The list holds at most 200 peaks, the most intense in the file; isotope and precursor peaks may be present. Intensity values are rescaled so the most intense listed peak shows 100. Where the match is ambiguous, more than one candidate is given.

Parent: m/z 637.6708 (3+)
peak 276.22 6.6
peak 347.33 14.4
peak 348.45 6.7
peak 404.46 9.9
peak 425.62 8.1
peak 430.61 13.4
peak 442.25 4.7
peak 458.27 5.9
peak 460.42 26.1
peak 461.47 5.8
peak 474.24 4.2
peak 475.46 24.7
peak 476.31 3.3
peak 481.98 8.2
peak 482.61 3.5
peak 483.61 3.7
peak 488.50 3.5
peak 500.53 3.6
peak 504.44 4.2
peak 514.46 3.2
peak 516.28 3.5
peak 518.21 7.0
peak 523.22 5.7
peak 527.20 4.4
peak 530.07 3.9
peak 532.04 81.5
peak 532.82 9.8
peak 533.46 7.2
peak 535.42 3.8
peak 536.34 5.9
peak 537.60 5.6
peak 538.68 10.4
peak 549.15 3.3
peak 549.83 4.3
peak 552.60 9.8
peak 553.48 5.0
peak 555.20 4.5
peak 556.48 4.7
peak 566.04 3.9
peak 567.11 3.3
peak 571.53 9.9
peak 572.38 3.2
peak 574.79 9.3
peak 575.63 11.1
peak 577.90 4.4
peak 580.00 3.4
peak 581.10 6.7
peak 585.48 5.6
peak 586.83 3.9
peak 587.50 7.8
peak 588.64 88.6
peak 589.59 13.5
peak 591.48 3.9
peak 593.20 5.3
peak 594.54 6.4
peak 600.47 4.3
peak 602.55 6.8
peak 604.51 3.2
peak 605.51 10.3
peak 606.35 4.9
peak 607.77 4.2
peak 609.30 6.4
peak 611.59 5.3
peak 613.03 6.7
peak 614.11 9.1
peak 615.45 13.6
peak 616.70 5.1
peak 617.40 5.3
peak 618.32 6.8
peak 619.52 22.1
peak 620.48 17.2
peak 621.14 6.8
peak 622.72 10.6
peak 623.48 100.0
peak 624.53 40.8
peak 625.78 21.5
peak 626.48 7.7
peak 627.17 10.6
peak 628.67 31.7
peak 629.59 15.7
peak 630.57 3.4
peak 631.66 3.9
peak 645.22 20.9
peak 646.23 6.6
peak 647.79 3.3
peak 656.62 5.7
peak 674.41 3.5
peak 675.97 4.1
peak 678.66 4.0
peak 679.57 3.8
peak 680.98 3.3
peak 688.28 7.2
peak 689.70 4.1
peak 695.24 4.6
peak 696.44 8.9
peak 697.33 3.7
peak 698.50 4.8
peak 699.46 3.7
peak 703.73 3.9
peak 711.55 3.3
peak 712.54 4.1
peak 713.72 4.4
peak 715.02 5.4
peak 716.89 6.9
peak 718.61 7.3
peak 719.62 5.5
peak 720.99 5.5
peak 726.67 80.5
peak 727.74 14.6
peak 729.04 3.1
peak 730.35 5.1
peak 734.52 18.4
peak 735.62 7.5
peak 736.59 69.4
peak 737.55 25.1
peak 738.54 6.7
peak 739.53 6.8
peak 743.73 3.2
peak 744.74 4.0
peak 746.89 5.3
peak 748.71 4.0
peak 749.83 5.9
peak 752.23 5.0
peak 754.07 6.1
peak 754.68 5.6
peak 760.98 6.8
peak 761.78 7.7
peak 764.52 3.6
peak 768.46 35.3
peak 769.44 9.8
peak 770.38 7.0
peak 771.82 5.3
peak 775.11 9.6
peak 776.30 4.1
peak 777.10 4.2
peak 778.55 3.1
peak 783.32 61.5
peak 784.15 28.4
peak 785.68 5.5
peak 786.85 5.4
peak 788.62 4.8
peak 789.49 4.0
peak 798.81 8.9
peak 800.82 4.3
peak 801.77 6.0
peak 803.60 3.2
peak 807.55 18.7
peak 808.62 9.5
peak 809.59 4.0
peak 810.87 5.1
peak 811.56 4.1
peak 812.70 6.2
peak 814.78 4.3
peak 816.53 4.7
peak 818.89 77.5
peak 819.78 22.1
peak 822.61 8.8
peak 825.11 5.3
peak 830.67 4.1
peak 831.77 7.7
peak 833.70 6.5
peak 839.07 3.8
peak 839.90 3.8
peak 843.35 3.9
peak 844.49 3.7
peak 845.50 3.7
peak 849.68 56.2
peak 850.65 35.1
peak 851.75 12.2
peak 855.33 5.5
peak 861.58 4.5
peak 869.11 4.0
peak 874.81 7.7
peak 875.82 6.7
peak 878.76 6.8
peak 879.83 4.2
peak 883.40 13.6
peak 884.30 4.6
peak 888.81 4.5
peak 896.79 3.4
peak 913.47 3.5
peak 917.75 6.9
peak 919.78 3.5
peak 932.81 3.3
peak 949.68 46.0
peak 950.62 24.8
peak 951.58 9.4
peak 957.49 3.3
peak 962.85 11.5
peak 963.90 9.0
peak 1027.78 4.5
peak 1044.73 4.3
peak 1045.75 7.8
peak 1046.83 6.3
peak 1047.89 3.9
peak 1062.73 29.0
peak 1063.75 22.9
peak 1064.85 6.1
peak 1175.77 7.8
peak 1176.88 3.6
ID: PM(+15.99)NVFESGAILLYLAEK
Confidence: 99%
PTMs: oxidation on M2
Elemental formula: C88H139N19O26S
Calculated monoisotopic mass: 1909.9859 Da
Matched intensity: 47%
Bonds covered: 9 of 16
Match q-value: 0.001
Neutral mass: 1909.991 Da
Peak assignments: 347.33 y_3, 425.62 y_7(2+), 460.42 y_4, 461.47 y_4 13C, 475.46 b_9(2+), 481.98 y_8(2+), 532.04 b_10(2+), 588.64 b_11(2+), 605.51 b_5 or y_5-H2O, 623.48 y_5, 624.53 y_5 13C, 645.22 b_12(2+) or y_12-H2O(2+), 726.67 b_13(2+), 734.52 b_6, 735.62 b_6 13C, 736.59 y_6, 737.55 y_6 13C, 783.32 b_14(2+), 818.89 b_15(2+), 849.68 y_7, 850.65 y_7 13C, 883.40 b_16(2+), 949.68 b_9, 950.62 b_9 13C, 962.85 y_8, 1062.73 b_10, 1063.75 b_10 13C, 1175.77 b_11, 1176.88 b_11 13C

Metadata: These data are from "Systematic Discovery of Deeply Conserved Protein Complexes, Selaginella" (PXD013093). The sample originates from Selaginella moellendorffii. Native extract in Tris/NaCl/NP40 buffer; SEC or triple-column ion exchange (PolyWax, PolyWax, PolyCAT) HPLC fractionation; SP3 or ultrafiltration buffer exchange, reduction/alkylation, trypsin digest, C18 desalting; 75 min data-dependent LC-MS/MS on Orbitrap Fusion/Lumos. Sample conditions: run type: fraction series; material: green tissue; extract: native protein extract, size exclusion chromatography; fraction: SEC fraction 26. Digestion enzyme: trypsin. The peptides were measured on Orbitrap Fusion Lumos. Fragment m/z values are accurate only to about 0.5.